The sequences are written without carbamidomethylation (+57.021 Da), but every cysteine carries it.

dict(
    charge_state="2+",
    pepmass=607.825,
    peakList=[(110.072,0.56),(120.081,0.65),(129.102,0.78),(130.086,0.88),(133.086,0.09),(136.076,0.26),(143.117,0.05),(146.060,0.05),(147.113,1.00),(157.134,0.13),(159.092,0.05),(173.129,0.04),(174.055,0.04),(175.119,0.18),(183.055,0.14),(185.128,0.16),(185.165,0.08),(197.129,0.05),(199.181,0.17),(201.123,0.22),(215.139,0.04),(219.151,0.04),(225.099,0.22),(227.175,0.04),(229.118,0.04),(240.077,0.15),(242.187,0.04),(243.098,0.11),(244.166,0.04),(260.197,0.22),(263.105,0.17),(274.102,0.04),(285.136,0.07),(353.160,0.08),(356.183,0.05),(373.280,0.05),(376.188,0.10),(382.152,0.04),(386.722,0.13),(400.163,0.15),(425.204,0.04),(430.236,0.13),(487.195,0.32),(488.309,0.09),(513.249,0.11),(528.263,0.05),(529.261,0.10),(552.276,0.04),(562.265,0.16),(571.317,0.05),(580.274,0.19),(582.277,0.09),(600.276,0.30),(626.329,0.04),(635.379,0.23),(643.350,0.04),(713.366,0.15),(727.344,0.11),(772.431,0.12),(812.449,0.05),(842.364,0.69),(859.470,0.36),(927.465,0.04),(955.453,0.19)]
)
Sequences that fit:
- (+27.99)-VDISHFDLLK (0.90)
PTMs: formylation on the N-terminus
Formula: C56H87N13O17
Share of listed intensity explained: 75%
Backbone bonds with an ion: 8 of 9
Stretches of unproven order: V1-D2
Fragment assignments:
y1: 147.11
y2: 260.20
y3: 373.28
y4: 488.31
y5: 635.38
y6: 772.43
y6^2+: 386.72
y7: 859.47
y7^2+: 430.24
b2: 243.10
b3: 356.18
b5: 580.27
b6: 727.34
b7: 842.36
b8: 955.45
y1-18: 129.10
y1-17: 130.09
y2-18: 242.19
b4-18: 425.20
b5-18: 562.27
a5: 552.28
a8: 927.47
int IS-28: 173.13
int LL-28: 199.18
int IS: 201.12
int SH: 225.10
int LL: 227.18
int DI: 229.12
int HF: 285.14
int FDL: 376.19
int HFD: 400.16
int SHFD: 487.20
int HFDL: 513.25
H immonium: 110.07
F immonium: 120.08

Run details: Species in the dataset: Spodoptera frugiperda and Trichoplusia ni. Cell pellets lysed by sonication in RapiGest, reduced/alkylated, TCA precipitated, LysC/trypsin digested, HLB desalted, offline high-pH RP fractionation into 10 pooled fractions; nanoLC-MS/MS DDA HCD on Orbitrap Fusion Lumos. Experimental condition: strain: Sf21; material: cells; extract: tryptic peptides, high pH reversed-phase prefractionated; method: MaxQuant Andromeda peak list, HCD FTMS. Proteolysis was carried out with trypsin. Fragments with a clear isotope pattern were recalculated as singly charged ions.